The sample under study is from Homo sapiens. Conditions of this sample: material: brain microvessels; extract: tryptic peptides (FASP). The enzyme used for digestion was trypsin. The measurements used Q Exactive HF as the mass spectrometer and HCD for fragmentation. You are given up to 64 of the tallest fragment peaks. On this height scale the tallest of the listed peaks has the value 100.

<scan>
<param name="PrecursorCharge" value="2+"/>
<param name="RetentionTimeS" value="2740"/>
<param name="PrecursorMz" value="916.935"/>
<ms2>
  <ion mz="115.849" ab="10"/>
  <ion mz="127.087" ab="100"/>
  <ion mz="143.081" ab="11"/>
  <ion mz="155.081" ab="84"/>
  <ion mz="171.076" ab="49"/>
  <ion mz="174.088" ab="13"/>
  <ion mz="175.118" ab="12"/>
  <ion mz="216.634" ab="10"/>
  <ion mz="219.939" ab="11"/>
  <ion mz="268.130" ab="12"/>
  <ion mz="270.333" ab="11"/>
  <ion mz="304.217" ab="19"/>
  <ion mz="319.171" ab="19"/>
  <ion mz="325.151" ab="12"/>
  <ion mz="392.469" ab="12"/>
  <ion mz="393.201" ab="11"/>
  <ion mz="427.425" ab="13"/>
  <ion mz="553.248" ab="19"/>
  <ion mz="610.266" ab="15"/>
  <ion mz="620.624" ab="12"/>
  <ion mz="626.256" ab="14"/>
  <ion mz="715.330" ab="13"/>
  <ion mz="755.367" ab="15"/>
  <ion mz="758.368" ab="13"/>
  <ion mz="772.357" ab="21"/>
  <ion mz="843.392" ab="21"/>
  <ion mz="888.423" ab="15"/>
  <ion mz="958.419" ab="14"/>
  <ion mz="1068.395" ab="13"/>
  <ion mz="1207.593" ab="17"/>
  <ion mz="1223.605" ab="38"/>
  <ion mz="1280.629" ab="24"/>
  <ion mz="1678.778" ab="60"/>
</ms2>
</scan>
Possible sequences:
#1 GPP[Oxidation]GPMGPP[Oxidation]GLAGPP[Oxidation]GESGR (0.65)
Observed mass: 1831.855 Da
Labelled peaks: 127.087 = a2, 155.081 = b2, 1678.778 = y18, 171.076 = internal P[Oxidation]G, 1223.605 = y13, 1280.629 = y14, 772.357 = y8, 843.392 = y9, 319.171 = y3, 553.248 = b6, 888.423 = y19 2+, 610.266 = b7, 715.330 = y7, 175.118 = y1, 268.130 = b3, 325.151 = b4, 143.081 = internal P[Oxidation]G-CO